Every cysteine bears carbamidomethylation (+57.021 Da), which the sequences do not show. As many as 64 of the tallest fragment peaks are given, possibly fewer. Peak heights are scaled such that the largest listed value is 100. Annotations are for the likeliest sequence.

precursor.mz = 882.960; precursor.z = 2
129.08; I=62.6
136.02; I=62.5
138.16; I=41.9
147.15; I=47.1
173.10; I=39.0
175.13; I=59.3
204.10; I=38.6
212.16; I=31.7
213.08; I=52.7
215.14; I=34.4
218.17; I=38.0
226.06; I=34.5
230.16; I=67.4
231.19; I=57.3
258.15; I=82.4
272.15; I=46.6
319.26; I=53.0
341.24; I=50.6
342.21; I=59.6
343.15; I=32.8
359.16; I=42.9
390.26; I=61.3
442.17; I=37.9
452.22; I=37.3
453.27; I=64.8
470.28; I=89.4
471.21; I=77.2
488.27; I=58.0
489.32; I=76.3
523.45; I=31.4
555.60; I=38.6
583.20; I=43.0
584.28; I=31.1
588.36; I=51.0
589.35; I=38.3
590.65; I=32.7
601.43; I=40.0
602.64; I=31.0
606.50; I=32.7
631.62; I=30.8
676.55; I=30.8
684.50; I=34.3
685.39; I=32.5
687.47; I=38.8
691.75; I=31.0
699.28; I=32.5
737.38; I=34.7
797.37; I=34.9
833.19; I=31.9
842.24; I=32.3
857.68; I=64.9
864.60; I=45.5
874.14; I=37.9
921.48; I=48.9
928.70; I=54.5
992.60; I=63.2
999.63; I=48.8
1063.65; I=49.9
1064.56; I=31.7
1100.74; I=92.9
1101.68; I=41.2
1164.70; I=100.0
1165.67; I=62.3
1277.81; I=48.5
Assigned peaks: 1164.70 [y12], 470.28 [b4-H2O], 258.15 [b2], 489.32 [y5], 230.16 [a2], 992.60 [y10], 1165.67 [y12 M+1], 390.26 [y4], 342.21 [b3-NH3], 488.27 [b4], 319.26 [y3], 588.36 [y6], 1063.65 [y11], 921.48 [y9], 1277.81 [y13], 147.15 [y1], 359.16 [b3], 601.43 [b5], 687.47 [y7], 218.17 [y2], 874.14 [parent-H2O 2+], 1064.56 [y11 M+1]
Candidates, best first: {"QETEITAASM[+15.9949]VVVATAK": "99%"}
Elemental formula: C74H129N19O28S; Calculated mass: 1763.8975 Da; Cleavages seen: 14 of 16; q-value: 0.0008; Source protein: Titin (TTN, Q8WZ42); Protein's organism: Homo sapiens

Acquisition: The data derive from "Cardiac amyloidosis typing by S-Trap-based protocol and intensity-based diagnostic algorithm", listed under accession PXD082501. Organism: Homo sapiens. Sample conditions: material: endomyocardial biopsy, amyloid-rich microdissected area; clinical group: cardiac amyloidosis; extract: S-Trap tryptic digest. Protease for the digest: trypsin. Instrument: Orbitrap Fusion, HCD. Fragments were measured at unit resolution, so match them within 0.5 m/z.